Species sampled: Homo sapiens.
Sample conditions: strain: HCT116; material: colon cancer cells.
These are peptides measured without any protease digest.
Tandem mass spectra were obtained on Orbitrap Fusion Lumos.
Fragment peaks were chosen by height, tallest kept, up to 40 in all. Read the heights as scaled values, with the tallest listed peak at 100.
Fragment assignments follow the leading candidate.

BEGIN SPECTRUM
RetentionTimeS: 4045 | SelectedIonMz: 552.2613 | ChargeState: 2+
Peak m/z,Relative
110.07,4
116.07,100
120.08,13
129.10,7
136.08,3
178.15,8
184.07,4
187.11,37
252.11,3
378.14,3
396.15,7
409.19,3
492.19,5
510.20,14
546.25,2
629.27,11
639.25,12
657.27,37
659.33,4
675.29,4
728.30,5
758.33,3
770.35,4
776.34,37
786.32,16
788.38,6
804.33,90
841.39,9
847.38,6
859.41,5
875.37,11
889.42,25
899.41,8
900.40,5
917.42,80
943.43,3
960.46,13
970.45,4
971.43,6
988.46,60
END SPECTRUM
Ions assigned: 110.07: imm. H; 116.07: y1; 120.08: imm. F; 187.11: y2; 252.11: HN internal; 378.14: b3-H2O; 396.15: b3; 409.19: NFF internal; 492.19: b4-H2O; 510.20: b4; 546.25: HNFF internal; 629.27: a5; 639.25: b5-H2O; 657.27: b5; 776.34: a6; 786.32: b6-H2O; 804.33: b6; 889.42: a7; 899.41: b7-H2O; 900.40: b7-NH3; 917.42: b7; 960.46: a8; 970.45: b8-H2O; 971.43: b8-NH3; 988.46: b8
Candidate peptides:
* EEHNFFLAP	0.99
Precursor error: -0.3 ppm
Share of listed intensity explained: 88%
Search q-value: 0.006
Protein: Nibrin (NBN, O60934)
Taxon: Homo sapiens
Precursor neutral mass: 1102.508 Da
Residues whose order the peaks leave open: E1-H3